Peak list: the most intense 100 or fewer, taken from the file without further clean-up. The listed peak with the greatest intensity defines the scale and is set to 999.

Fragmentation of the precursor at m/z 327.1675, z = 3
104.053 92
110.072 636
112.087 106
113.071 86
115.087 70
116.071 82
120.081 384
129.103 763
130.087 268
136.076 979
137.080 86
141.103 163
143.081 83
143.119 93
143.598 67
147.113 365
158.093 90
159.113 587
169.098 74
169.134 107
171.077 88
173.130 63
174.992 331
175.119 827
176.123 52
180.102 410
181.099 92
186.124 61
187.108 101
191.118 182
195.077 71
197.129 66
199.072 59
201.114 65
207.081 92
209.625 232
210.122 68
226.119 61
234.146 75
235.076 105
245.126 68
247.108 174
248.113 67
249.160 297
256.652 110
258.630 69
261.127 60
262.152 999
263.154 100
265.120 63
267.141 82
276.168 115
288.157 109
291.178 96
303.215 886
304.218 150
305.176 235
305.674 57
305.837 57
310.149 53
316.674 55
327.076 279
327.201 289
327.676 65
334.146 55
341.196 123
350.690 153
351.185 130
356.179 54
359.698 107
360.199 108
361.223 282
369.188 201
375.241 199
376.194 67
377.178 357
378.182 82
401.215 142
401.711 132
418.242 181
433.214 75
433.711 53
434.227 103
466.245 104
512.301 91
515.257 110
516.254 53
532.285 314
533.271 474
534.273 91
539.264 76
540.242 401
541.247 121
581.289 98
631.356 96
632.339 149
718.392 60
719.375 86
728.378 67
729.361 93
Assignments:
- 175.119: y1
- 303.215: y2
- 418.242: y3
- 209.625: y3++
- 533.271: y4
- 267.141: y4++
- 632.339: y5
- 316.674: y5++
- 719.375: y6
- 261.127: b2
- 158.093: y1-NH3
- 143.598: y2-NH3++
- 401.215: y3-NH3
- 201.114: y3-NH3++
- 515.257: y4-H2O
- 258.630: y4-NH3++
- 351.185: y6-H2O++
- 197.129: b2-CH4SO
- 305.837: p-CH4SO+++
- 334.146: M(+15.99)SV internal
- 104.053: imm. M
- 112.087: imm. R-NH3
- 176.123: y1 isotope
- 304.218: y2 isotope
- 534.273: y4 isotope
Shortlist:
* LM(+15.99)SVN(+0.98)DKR (99%)
Elemental formula: C39H70N12O15S | Mass error: +0.2 ppm | Explained intensity: 24% | Bond coverage: 6 of 7

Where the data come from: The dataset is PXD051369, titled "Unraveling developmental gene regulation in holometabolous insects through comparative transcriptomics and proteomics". The specimen is from Bombyx mori. Experimental condition: material: whole animal; time: pupa, day 3 post-pupation; stage: pupa. The digesting enzyme was trypsin. Setup: Orbitrap Exploris 480, HCD.